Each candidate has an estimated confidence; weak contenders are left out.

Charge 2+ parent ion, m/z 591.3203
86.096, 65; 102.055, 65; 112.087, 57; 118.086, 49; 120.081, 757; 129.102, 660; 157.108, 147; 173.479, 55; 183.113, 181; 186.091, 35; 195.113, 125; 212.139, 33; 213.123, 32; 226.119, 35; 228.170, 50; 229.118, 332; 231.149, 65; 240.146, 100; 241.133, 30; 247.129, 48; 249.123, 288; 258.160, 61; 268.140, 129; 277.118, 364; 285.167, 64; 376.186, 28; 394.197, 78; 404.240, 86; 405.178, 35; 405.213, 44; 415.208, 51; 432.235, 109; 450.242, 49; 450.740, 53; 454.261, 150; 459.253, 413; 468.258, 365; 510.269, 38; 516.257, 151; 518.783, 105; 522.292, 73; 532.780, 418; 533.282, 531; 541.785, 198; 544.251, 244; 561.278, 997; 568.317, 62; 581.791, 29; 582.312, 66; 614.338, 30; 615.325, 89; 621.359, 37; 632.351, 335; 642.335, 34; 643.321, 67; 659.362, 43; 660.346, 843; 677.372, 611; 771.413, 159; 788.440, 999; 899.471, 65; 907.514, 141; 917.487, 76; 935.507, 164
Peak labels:
118.086 → y1
247.129 → y2
394.197 → y3
522.292 → y4
621.359 → y5
285.167 → b2
432.235 → b3
561.278 → b4
660.346 → b5
788.440 → b6
935.507 → b7
468.258 → b7++
532.780 → b8++
229.118 → y2-H2O
376.186 → y3-H2O
268.140 → b2-NH3
415.208 → b3-NH3
544.251 → b4-NH3
642.335 → b5-H2O
643.321 → b5-NH3
771.413 → b6-NH3
459.253 → b7-H2O++
404.240 → a3
533.282 → a4
632.351 → a5
907.514 → a7
582.312 → p-H2O++
228.170 → internal-VK
249.123 → internal-FE-CO
277.118 → internal-FE
405.178 → internal-QFE
405.213 → internal-KFE
102.055 → Imm-E
112.087 → Imm-R-NH3
120.081 → Imm-F
Match: RQFEVKFEV (99%)
PTMs: none; Explained intensity: 72%; From protein: 2'-5'-oligoadenylate synthase 3 (OAS3, Q9Y6K5); Measured neutral mass: 1180.626 Da

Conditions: Biological source: Homo sapiens. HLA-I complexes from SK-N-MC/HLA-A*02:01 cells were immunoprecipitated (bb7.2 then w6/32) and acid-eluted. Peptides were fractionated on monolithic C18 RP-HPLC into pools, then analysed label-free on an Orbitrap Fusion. Conditions of this sample: run type: fraction series; strain: SK-N-MC expressing HLA-A*02:01; material: cells; health: Ewing sarcoma; treatment: interferon gamma; dose: 100 IU/mL; time: 24 h; extract: HLA class I peptides (bb7.2 immunoprecipitation); fraction: 3. Protease treatment was omitted before the peptides were measured. These are HCD spectra acquired on Orbitrap Fusion.